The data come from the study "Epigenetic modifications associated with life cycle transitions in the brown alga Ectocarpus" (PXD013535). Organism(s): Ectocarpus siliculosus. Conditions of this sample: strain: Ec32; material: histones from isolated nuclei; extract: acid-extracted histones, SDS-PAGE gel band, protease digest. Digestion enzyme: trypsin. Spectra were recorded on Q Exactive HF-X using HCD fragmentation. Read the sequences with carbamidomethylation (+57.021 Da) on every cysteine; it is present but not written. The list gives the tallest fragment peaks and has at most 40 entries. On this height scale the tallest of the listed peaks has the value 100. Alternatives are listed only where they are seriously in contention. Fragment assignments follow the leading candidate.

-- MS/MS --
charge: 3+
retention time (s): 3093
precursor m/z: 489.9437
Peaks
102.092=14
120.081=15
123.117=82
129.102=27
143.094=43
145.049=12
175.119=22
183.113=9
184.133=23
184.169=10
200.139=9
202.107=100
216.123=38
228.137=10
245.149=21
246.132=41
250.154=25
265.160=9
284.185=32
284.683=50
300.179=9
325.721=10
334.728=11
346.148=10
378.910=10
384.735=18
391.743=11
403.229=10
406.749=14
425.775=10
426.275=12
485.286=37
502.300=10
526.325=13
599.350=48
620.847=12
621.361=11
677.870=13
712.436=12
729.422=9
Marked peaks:
599.350	y5
175.119	y1
677.870	y12 2+
712.436	y6
620.847	y11 2+
403.229	y3
502.300	y4
228.137	b2
200.139	a2
300.179	y5 2+
Candidate sequences:
- LNAEEAKLPVLDR (confidence 99%)
PTMs: none
Elemental formula: C64H110N18O21
Calculated mass: 1466.8093 Da
Error: -0.0 ppm
Intensity explained: 18%
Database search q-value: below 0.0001
Residues the ladder does not order: A3-K7, L11-D12